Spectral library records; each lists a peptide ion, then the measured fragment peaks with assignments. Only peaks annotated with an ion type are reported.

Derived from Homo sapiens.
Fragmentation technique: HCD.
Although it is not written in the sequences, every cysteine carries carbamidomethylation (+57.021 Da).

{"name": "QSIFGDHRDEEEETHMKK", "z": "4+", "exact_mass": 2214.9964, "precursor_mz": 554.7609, "mzs": [110.072, 120.082, 129.103, 130.087, 147.113, 173.130, 198.088, 201.125, 257.199, 260.143, 272.159, 275.209, 311.172, 313.676, 322.683, 406.250, 451.726, 523.579, 543.309, 550.254, 550.506, 580.924, 581.255, 629.950, 630.288, 644.358, 713.314, 777.828, 778.326, 784.866, 870.881], "intensities": [31, 65, 41, 22, 19, 33, 17, 6, 7, 7, 8, 14, 8, 6, 18, 18, 6, 86, 7, 22, 56, 29, 43, 48, 100, 7, 6, 6, 16, 7, 16], "assignment": ["immonium H", "immonium F", "y1-H2O", "y1-NH3", "y1", "internal-SI-CO", "b2-H2O", "internal-SI", "y2-H2O", "internal-MK", "y4++", "y2", "b3-H2O", "y5-H2O++", "y5++", "y3", "y7++", "y12+++", "y4", "p-H2O++++", "p-NH3++++", "y14+++", "y14+++ isotope", "y15+++", "b6-H2O", "y5", "b12-H2O++", "b13-H2O++", "b13-NH3++", "y12++", "y14++"]}
Probability correct: 99%

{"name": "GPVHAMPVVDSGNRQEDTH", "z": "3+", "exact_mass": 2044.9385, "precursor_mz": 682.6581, "mzs": [110.073, 127.088, 155.083, 156.078, 169.135, 197.131, 209.105, 239.117, 257.127, 340.149, 363.216, 391.212, 434.258, 462.248, 522.232, 593.292, 598.280, 598.612, 676.659, 676.992, 718.340, 718.828, 727.346, 792.863, 819.389, 828.382, 828.881, 895.424, 896.916, 945.959, 946.449, 946.954, 1003.525, 1043.463, 1158.503, 1257.545], "intensities": [62, 20, 28, 81, 17, 9, 32, 8, 85, 6, 33, 41, 16, 36, 60, 55, 56, 77, 8, 17, 8, 5, 100, 51, 9, 51, 59, 52, 35, 10, 22, 27, 6, 10, 19, 16], "assignment": ["immonium H", "a2", "b2", "y1", "internal-PV-CO", "internal-PV", "internal-HA", "y2-H2O", "y2", "internal-HAM", "a4", "b4", "a5", "b5", "y9++", "b6", "y16+++", "y16+++ isotope", "p-H2O+++", "p-NH3+++", "y13-H2O++", "y13-NH3++", "y13++", "y14++", "y15-H2O++", "y15++", "y15++ isotope", "b17++", "y16++", "b18++", "y17++", "y17++ isotope", "b10", "y9", "y10", "y11"]}
Probability correct: 99%

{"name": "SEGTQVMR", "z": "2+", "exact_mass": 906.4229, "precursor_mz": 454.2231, "mzs": [158.094, 159.078, 175.121, 189.089, 199.073, 217.084, 230.115, 269.126, 274.106, 287.138, 289.136, 306.162, 337.179, 357.147, 405.233, 515.279, 516.267, 533.292, 634.339, 673.351, 691.363, 802.396, 820.408], "intensities": [1, 1, 9, 52, 1, 29, 1, 3, 5, 2, 2, 11, 7, 1, 14, 1, 4, 15, 11, 12, 100, 3, 3], "assignment": ["y1-NH3", "internal-GT", "y1", "a2", "b2-H2O", "b2", "internal-TQ", "internal-GTQ-H2O", "b3", "internal-GTQ", "y2-NH3", "y2", "y6-H2O++", "b4-H2O", "y3", "y4-H2O", "y4-NH3", "y4", "y5", "y6-H2O", "y6", "y7-H2O", "y7"]}
Probability correct: 99%